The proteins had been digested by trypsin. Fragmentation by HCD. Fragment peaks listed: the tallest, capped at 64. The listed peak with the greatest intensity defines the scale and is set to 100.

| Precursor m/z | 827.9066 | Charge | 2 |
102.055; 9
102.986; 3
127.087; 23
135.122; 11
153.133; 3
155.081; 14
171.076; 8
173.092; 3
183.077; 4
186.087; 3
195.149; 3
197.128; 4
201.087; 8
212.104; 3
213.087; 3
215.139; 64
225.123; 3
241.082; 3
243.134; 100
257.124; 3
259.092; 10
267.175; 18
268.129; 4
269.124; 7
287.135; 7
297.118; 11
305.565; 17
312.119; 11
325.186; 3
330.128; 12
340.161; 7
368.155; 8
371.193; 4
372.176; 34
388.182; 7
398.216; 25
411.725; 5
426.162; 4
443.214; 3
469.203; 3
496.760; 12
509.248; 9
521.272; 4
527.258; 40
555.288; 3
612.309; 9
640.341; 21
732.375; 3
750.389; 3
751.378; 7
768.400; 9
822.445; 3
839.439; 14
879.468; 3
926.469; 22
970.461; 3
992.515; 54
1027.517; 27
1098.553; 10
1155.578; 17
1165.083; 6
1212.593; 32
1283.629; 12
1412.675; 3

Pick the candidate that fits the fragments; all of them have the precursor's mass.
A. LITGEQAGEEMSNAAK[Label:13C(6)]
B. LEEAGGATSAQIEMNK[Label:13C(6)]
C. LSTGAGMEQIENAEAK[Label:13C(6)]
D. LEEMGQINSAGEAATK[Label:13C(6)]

B = LEEAGGATSAQIEMNK[Label:13C(6)].

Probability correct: 99%
Annotated peaks: 102.055: immonium E, 135.122: y1-H2O+, 153.133: y1+, 155.081: internal-AT-H2O, 173.092: internal-AT, 183.077: internal-EA-H2O, 186.087: internal-AGG, 201.087: internal-EA, 215.139: a2+, 225.123: b2-H2O+, 241.082: internal-EE-H2O, 243.134: b2+, 257.124: internal-AGGA, 259.092: internal-EE, 267.175: y2+, 269.124: internal-SAQ-H2O, 287.135: internal-SAQ, 312.119: internal-EEA-H2O, 330.128: internal-EEA, 371.193: internal-QIE, 372.176: b3+, 388.182: internal-TSAQ, 398.216: y3+, 443.214: b4+, 509.248: y4-H2O+, 527.258: y4+, 640.341: y5+, 750.389: y6-H2O+, 751.378: y6-NH3+, 768.400: y6+, 839.439: y7+, 926.469: y8+, 1027.517: y9+, 1098.553: y10+, 1155.578: y11+, 1212.593: y12+, 1283.629: y13+, 1412.675: y14+